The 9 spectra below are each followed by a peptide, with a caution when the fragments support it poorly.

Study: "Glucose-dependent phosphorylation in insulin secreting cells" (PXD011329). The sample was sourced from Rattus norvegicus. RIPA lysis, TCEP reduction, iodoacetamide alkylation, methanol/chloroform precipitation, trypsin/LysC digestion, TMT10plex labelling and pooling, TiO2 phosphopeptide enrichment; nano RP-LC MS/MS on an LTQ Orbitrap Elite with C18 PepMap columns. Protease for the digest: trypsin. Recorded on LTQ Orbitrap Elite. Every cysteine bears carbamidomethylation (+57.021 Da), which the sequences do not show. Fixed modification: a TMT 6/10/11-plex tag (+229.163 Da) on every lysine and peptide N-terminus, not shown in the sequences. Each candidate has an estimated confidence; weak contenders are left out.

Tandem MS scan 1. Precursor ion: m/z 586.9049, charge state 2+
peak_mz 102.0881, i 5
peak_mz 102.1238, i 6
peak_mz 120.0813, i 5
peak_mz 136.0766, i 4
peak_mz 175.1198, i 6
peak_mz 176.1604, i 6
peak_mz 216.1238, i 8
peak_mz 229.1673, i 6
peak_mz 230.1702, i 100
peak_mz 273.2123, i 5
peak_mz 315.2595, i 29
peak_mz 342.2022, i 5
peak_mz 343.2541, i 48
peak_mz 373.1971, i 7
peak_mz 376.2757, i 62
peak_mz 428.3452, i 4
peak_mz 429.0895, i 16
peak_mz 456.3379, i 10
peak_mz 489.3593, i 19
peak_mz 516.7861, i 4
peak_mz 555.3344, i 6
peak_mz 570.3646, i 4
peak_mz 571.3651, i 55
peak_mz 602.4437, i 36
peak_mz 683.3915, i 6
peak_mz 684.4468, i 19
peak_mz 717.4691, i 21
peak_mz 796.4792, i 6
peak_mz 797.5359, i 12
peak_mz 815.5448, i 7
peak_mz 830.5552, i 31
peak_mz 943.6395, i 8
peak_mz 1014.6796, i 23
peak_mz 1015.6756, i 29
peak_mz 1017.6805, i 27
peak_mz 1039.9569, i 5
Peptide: not identified
Observed mass: 1171.795 Da

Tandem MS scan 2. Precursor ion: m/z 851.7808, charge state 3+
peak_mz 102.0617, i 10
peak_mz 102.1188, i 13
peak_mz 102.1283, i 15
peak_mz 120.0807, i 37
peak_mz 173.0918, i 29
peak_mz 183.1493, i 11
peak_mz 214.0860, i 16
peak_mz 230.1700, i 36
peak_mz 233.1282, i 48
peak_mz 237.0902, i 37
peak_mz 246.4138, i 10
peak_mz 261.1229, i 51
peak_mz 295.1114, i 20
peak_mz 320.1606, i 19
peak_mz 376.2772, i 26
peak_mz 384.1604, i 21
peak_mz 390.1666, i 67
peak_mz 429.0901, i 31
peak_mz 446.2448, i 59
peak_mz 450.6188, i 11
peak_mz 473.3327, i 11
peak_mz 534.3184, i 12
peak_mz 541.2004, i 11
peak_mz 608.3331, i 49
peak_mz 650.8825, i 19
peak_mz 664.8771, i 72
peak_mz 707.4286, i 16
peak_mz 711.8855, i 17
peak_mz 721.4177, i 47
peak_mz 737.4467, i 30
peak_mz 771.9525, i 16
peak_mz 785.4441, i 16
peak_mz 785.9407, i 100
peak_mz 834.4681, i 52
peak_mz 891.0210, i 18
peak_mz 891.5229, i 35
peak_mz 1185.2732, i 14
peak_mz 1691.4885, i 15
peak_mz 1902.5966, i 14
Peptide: unknown
Observed mass: 2552.321 Da

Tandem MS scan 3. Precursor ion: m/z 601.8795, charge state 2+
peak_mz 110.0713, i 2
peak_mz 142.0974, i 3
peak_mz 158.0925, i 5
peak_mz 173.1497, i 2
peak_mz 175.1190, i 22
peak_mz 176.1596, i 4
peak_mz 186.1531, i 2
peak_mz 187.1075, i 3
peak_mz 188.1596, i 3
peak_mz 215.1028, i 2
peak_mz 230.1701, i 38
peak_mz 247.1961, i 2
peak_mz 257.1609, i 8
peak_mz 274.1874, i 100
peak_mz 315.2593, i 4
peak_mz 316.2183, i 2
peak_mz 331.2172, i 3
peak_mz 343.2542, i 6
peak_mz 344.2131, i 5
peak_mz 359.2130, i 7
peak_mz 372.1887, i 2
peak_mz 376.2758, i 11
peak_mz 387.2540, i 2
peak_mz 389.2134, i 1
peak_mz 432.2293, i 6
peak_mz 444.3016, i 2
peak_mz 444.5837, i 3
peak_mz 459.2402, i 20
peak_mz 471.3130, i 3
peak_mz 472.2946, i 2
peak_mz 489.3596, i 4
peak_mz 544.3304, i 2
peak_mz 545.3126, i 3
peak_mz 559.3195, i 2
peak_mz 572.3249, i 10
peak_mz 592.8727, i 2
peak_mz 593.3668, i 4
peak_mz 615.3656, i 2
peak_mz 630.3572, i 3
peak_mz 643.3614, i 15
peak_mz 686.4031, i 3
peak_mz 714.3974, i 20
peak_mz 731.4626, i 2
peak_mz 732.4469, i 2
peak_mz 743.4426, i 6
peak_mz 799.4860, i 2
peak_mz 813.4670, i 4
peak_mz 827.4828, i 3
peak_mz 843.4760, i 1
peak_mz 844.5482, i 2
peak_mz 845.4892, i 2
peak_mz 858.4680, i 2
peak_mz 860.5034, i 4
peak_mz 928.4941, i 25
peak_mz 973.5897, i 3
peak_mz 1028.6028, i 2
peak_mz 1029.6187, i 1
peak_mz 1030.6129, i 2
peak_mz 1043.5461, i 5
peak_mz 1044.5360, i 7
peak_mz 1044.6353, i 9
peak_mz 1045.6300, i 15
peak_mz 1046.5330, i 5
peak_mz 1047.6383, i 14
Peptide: LEGNALK
Estimated confidence: 0.35
Observed mass: 1201.744 Da
Fragment assignments:
peak_mz 110.0713, i 2, ann n/a
peak_mz 142.0974, i 3, ann n/a
peak_mz 158.0925, i 5, ann n/a
peak_mz 173.1497, i 2, ann n/a
peak_mz 175.1190, i 22, ann n/a
peak_mz 176.1596, i 4, ann n/a
peak_mz 186.1531, i 2, ann n/a
peak_mz 187.1075, i 3, ann n/a
peak_mz 188.1596, i 3, ann n/a
peak_mz 215.1028, i 2, ann n/a
peak_mz 230.1701, i 38, ann cleaved tag
peak_mz 247.1961, i 2, ann n/a
peak_mz 257.1609, i 8, ann n/a
peak_mz 274.1874, i 100, ann n/a
peak_mz 315.2593, i 4, ann a_1
peak_mz 316.2183, i 2, ann n/a
peak_mz 331.2172, i 3, ann n/a
peak_mz 343.2542, i 6, ann b_1
peak_mz 344.2131, i 5, ann n/a
peak_mz 359.2130, i 7, ann n/a
peak_mz 372.1887, i 2, ann n/a
peak_mz 376.2758, i 11, ann y_1
peak_mz 387.2540, i 2, ann n/a
peak_mz 389.2134, i 1, ann n/a
peak_mz 432.2293, i 6, ann n/a
peak_mz 444.3016, i 2, ann a_2
peak_mz 444.5837, i 3, ann n/a
peak_mz 459.2402, i 20, ann n/a
peak_mz 471.3130, i 3, ann n/a
peak_mz 472.2946, i 2, ann b_2
peak_mz 489.3596, i 4, ann y_2
peak_mz 544.3304, i 2, ann n/a
peak_mz 545.3126, i 3, ann n/a
peak_mz 559.3195, i 2, ann n/a
peak_mz 572.3249, i 10, ann n/a
peak_mz 592.8727, i 2, ann precursor-H2O 2+
peak_mz 593.3668, i 4, ann precursor-NH3 2+
peak_mz 615.3656, i 2, ann a_4
peak_mz 630.3572, i 3, ann n/a
peak_mz 643.3614, i 15, ann b_4
peak_mz 686.4031, i 3, ann a_5
peak_mz 714.3974, i 20, ann b_5
peak_mz 731.4626, i 2, ann y_5
peak_mz 732.4469, i 2, ann n/a
peak_mz 743.4426, i 6, ann n/a
peak_mz 799.4860, i 2, ann a_6
peak_mz 813.4670, i 4, ann n/a
peak_mz 827.4828, i 3, ann b_6
peak_mz 843.4760, i 1, ann y_6-NH3
peak_mz 844.5482, i 2, ann n/a
peak_mz 845.4892, i 2, ann n/a
peak_mz 858.4680, i 2, ann n/a
peak_mz 860.5034, i 4, ann y_6
peak_mz 928.4941, i 25, ann n/a
peak_mz 973.5897, i 3, ann n/a
peak_mz 1028.6028, i 2, ann n/a
peak_mz 1029.6187, i 1, ann n/a
peak_mz 1030.6129, i 2, ann n/a
peak_mz 1043.5461, i 5, ann n/a
peak_mz 1044.5360, i 7, ann n/a
peak_mz 1044.6353, i 9, ann n/a
peak_mz 1045.6300, i 15, ann n/a
peak_mz 1046.5330, i 5, ann n/a
peak_mz 1047.6383, i 14, ann n/a

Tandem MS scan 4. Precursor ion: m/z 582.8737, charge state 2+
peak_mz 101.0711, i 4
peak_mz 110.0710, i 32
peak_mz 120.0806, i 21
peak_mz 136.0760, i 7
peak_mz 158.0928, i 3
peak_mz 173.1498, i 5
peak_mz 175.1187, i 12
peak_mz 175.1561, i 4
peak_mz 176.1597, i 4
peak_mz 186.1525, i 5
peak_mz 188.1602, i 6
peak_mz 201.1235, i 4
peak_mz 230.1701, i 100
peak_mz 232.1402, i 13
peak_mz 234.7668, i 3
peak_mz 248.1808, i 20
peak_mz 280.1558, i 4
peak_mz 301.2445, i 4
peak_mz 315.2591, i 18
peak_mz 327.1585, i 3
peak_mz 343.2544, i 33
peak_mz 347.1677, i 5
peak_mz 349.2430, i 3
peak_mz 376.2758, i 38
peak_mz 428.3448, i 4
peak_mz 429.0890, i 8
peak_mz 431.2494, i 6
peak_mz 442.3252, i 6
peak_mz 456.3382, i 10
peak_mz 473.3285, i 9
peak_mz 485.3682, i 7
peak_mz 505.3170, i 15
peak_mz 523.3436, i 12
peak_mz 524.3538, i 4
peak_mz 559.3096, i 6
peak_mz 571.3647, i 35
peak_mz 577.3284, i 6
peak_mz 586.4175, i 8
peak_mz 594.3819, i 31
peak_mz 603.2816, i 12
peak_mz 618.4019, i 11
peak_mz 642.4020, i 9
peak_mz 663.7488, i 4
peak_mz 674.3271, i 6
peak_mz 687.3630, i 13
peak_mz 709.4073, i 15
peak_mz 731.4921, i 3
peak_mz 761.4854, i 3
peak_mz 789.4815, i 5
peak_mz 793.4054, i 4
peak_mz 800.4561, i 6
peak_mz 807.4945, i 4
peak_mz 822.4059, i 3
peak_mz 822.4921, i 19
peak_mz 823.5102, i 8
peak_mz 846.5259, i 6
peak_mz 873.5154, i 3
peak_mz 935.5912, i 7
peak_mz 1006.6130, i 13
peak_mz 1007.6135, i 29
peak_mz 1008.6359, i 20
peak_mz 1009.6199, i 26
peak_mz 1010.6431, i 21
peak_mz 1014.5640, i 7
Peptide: unassigned
Observed mass: 1163.733 Da

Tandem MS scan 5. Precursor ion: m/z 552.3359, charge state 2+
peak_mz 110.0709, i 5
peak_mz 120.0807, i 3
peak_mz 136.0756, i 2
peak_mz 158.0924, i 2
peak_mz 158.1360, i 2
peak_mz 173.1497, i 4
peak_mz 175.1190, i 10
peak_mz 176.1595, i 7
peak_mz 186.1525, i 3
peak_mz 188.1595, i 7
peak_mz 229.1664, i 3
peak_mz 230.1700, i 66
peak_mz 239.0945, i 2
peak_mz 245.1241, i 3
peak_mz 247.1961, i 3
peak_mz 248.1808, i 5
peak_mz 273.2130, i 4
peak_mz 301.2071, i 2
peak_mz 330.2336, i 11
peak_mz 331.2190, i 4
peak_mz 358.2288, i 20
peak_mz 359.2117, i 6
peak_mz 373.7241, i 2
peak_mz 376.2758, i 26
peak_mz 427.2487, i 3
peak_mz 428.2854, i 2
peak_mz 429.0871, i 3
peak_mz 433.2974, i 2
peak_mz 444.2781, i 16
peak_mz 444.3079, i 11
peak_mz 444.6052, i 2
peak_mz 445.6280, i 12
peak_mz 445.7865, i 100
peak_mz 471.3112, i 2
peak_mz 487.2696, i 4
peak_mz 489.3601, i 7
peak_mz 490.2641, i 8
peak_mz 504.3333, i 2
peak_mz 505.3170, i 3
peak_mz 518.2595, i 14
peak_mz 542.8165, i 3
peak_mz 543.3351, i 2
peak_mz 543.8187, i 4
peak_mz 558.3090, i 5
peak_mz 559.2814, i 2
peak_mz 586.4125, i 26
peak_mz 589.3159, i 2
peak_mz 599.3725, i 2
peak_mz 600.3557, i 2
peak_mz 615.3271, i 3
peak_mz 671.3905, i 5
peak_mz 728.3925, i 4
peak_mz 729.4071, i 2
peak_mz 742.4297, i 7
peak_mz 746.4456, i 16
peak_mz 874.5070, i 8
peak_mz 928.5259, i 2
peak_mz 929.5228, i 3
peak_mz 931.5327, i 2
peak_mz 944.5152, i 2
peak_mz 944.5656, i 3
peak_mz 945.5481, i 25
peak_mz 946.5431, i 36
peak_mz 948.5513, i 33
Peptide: no confident match
Observed mass: 1102.657 Da

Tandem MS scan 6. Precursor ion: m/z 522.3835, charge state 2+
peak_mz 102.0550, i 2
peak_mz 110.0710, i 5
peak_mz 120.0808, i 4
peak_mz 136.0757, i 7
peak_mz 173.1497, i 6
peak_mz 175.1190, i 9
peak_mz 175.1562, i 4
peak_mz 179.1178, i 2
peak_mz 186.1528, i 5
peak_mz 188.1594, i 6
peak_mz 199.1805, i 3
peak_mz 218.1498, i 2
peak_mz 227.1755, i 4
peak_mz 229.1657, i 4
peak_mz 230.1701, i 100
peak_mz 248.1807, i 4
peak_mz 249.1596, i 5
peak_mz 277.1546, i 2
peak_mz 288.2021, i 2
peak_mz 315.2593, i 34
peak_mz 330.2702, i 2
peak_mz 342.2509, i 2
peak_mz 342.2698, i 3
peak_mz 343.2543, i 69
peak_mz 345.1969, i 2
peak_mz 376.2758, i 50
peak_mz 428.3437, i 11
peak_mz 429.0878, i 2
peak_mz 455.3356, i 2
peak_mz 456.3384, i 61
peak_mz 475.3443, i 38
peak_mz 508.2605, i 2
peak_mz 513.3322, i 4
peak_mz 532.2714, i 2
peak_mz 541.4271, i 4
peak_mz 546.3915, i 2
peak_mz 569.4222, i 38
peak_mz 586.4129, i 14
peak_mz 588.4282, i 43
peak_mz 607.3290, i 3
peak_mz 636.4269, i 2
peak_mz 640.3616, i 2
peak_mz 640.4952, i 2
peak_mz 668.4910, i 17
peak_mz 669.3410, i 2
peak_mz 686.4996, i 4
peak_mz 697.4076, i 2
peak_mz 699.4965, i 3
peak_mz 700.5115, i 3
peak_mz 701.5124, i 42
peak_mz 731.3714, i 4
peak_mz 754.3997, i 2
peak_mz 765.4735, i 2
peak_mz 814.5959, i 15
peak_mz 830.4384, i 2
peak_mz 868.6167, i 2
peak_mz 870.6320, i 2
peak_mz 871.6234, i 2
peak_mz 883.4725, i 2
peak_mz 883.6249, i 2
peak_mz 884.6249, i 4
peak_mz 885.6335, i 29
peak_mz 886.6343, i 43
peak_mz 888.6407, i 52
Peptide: not identified
Observed mass: 1042.752 Da

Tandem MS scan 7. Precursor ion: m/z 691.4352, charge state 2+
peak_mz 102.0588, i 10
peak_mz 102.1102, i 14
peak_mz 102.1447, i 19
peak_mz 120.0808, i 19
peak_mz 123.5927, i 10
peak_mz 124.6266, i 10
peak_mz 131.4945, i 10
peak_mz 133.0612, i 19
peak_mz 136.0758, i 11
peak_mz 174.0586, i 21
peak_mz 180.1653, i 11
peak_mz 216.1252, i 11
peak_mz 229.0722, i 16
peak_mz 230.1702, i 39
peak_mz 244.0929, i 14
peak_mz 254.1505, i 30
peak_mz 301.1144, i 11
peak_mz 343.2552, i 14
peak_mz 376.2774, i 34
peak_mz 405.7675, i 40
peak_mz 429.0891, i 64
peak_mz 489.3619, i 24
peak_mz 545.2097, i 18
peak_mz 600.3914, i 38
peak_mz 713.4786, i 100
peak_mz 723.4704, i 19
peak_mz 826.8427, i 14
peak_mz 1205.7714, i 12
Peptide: unknown
Observed mass: 1380.856 Da

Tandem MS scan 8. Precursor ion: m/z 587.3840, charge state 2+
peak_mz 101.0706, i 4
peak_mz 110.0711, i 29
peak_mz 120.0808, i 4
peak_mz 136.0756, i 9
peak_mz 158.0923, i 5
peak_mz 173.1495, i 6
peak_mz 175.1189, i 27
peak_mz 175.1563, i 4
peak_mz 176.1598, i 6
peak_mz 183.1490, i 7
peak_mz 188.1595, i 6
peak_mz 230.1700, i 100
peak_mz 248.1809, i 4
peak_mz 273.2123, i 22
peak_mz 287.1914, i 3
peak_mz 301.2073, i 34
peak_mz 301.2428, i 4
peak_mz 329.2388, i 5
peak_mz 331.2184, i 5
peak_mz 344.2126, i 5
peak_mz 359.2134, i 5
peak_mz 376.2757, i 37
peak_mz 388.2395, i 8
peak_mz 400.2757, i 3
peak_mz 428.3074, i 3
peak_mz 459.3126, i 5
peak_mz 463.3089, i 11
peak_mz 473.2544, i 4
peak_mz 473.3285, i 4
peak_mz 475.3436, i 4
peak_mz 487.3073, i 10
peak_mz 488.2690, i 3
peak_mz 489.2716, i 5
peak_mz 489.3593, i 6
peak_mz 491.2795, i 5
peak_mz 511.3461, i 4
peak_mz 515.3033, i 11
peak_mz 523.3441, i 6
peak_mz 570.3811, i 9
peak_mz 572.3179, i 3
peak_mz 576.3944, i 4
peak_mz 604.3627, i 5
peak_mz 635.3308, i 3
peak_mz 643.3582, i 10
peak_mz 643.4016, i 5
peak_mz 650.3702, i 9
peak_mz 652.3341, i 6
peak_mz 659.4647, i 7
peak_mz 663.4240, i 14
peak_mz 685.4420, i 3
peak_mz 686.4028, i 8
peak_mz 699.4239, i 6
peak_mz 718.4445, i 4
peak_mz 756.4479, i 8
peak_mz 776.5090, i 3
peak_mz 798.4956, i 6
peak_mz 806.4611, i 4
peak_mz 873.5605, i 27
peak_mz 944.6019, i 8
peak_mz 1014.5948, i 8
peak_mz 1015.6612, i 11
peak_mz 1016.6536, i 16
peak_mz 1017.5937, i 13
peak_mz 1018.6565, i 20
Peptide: APISLSK
Estimated confidence: 0.70
Other candidates: APLSISK, probability 0.15
Observed mass: 1172.753 Da
Fragment assignments, taking the likeliest candidate:
peak_mz 101.0706, i 4, ann n/a
peak_mz 110.0711, i 29, ann n/a
peak_mz 120.0808, i 4, ann n/a
peak_mz 136.0756, i 9, ann n/a
peak_mz 158.0923, i 5, ann n/a
peak_mz 173.1495, i 6, ann n/a
peak_mz 175.1189, i 27, ann n/a
peak_mz 175.1563, i 4, ann n/a
peak_mz 176.1598, i 6, ann n/a
peak_mz 183.1490, i 7, ann n/a
peak_mz 188.1595, i 6, ann n/a
peak_mz 230.1700, i 100, ann cleaved tag
peak_mz 248.1809, i 4, ann n/a
peak_mz 273.2123, i 22, ann a_1
peak_mz 287.1914, i 3, ann n/a
peak_mz 301.2073, i 34, ann b_1
peak_mz 301.2428, i 4, ann n/a
peak_mz 329.2388, i 5, ann n/a
peak_mz 331.2184, i 5, ann n/a
peak_mz 344.2126, i 5, ann n/a
peak_mz 359.2134, i 5, ann n/a
peak_mz 376.2757, i 37, ann y_1
peak_mz 388.2395, i 8, ann n/a
peak_mz 400.2757, i 3, ann n/a
peak_mz 428.3074, i 3, ann n/a
peak_mz 459.3126, i 5, ann n/a
peak_mz 463.3089, i 11, ann y_2
peak_mz 473.2544, i 4, ann n/a
peak_mz 473.3285, i 4, ann n/a
peak_mz 475.3436, i 4, ann n/a
peak_mz 487.3073, i 10, ann n/a
peak_mz 488.2690, i 3, ann n/a
peak_mz 489.2716, i 5, ann n/a
peak_mz 489.3593, i 6, ann n/a
peak_mz 491.2795, i 5, ann n/a
peak_mz 511.3461, i 4, ann b_3
peak_mz 515.3033, i 11, ann n/a
peak_mz 523.3441, i 6, ann n/a
peak_mz 570.3811, i 9, ann n/a
peak_mz 572.3179, i 3, ann n/a
peak_mz 576.3944, i 4, ann y_3
peak_mz 604.3627, i 5, ann n/a
peak_mz 635.3308, i 3, ann n/a
peak_mz 643.3582, i 10, ann n/a
peak_mz 643.4016, i 5, ann n/a
peak_mz 650.3702, i 9, ann n/a
peak_mz 652.3341, i 6, ann n/a
peak_mz 659.4647, i 7, ann n/a
peak_mz 663.4240, i 14, ann y_4
peak_mz 685.4420, i 3, ann n/a
peak_mz 686.4028, i 8, ann n/a
peak_mz 699.4239, i 6, ann n/a
peak_mz 718.4445, i 4, ann n/a
peak_mz 756.4479, i 8, ann n/a
peak_mz 776.5090, i 3, ann y_5
peak_mz 798.4956, i 6, ann b_6
peak_mz 806.4611, i 4, ann n/a
peak_mz 873.5605, i 27, ann y_6
peak_mz 944.6019, i 8, ann n/a
peak_mz 1014.5948, i 8, ann n/a
peak_mz 1015.6612, i 11, ann n/a
peak_mz 1016.6536, i 16, ann n/a
peak_mz 1017.5937, i 13, ann n/a
peak_mz 1018.6565, i 20, ann n/a

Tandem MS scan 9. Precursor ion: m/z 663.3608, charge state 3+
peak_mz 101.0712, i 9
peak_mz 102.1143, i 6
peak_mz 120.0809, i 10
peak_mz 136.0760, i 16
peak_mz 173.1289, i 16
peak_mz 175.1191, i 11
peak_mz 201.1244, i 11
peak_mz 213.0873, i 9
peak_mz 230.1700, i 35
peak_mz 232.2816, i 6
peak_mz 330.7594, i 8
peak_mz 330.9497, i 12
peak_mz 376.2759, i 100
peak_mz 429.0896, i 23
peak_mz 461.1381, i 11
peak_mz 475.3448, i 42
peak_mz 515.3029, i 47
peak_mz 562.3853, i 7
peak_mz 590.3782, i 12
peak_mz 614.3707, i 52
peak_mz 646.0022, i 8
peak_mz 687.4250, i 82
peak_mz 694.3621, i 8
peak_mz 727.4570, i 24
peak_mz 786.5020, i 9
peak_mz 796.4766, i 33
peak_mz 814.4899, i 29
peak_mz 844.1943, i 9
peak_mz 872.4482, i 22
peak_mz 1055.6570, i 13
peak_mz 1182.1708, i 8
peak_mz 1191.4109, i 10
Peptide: unassigned
Observed mass: 1987.061 Da